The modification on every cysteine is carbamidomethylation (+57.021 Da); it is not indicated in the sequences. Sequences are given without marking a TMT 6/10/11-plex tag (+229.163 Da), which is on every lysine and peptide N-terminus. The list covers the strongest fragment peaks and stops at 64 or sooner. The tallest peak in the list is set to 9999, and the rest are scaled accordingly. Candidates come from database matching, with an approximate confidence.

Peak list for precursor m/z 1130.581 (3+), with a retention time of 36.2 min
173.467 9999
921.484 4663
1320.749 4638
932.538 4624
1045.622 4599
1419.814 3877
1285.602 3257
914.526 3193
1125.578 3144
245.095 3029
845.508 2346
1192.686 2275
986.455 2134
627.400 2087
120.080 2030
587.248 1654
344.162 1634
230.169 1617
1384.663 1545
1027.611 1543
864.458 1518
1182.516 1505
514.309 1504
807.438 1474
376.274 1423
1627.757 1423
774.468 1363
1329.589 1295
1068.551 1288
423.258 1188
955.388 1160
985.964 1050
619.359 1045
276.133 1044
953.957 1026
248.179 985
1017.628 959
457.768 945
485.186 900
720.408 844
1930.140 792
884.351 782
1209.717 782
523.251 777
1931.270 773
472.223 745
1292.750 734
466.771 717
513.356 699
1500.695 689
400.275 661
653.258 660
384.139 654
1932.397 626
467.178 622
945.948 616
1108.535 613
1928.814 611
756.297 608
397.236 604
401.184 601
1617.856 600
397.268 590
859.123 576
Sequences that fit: {"GILNFASIFQVPM(+15.99)VGADVCGFGGSTNEK": "confident, 99%"}
Modifications: oxidation on M13
Chemical formula: C145[13C]8H239N35[15N]2O45S2
Theoretical neutral mass: 3388.7201 Da
Intensity explained: 68%
Bonds covered: 21 of 27
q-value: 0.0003
Protein match: Probable alpha/beta-glucosidase agdC (CTHT_0050770, G0SD45)
Position in protein: 634-661
Protein's organism: Chaetomium thermophilum
Measured neutral mass: 3388.721 Da
Fragment assignments: 376.274 y1+; 619.359 y3+; 720.408 y4+; 807.438 y5+; 864.458 y6+; 921.484 y7+; 1068.551 y8+; 1125.578 y9+; 1285.602 y10+; 1384.663 y11+; 1627.757 y14+; 985.964 y17++; 400.275 b2+; 513.356 b3+; 627.400 b4+; 774.468 b5+; 845.508 b6+; 932.538 b7+; 1045.622 b8+; 1192.686 b9+; 1320.749 b10+; 1419.814 b11+; 1108.535 y9-NH3+; 953.957 y17-CH4SO++; 914.526 b7-H2O+; 1027.611 b8-H2O+; 1017.628 a8+; 1292.750 a10+; 245.095 int. PM(+15.99); 276.133 int. FQ; 344.162 int. VPM(+15.99); 401.184 int. PM(+15.99)VG; 472.223 int. QVPM(+15.99); 587.248 int. PM(+15.99)VGAD; 120.080 Imm-F; 230.169 cleaved tag

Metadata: Taxonomy: Thermochaetoides thermophila. The sample: strain: CGMCC 3.17990; material: mycelium; medium: CCM medium; time: 3 days growth; temperature: 30, 50 and 55 °C mixed in one TMT set; fraction: 7. The digest was prepared with trypsin. Acquired on Q Exactive Plus with HCD.